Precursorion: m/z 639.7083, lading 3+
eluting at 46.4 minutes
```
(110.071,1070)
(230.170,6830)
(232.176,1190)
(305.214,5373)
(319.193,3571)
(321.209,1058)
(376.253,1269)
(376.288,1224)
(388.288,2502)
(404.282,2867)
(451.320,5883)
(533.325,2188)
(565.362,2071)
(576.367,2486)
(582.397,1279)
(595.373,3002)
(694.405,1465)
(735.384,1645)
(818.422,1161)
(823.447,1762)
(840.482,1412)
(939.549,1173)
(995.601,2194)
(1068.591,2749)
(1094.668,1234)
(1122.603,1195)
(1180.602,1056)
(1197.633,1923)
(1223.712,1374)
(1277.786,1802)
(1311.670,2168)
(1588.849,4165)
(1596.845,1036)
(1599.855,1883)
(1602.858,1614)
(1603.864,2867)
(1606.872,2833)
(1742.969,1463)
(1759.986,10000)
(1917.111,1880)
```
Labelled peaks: y1 451.320 | y2 565.362 | y3 694.405 | y4 823.447 | y7 1180.602 | b3 995.601 | b4 1094.668 | b5 1223.712 | precursor 1917.111 | cleaved tag 305.214
ID: [+304.2071]-K[+304.2071]EEVEENK[+304.2071], probability 99%
Modifications: a TMTpro tag on the N-terminus, a TMTpro tag on K1 and a TMTpro tag on K8; Molecular formula: C65[13C]21H144N14[15N]6O27; Monoisotopic mass: 1916.1036 Da; Error: -0.3 ppm; Intensity explained: 25%; Backbone bonds with an ion: 6 of 7; Source protein: Bromodomain-containing protein 4 (Brd4, Q9ESU6); Residues: 555-562; Taxon: Mus musculus

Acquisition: organism=Mus musculus. Sample conditions: material: chondrocytes; extract: total protein (unenriched); fraction: 10. Protein digestion was performed with trypsin. Measurements were performed with Orbitrap Fusion Lumos as the instrument.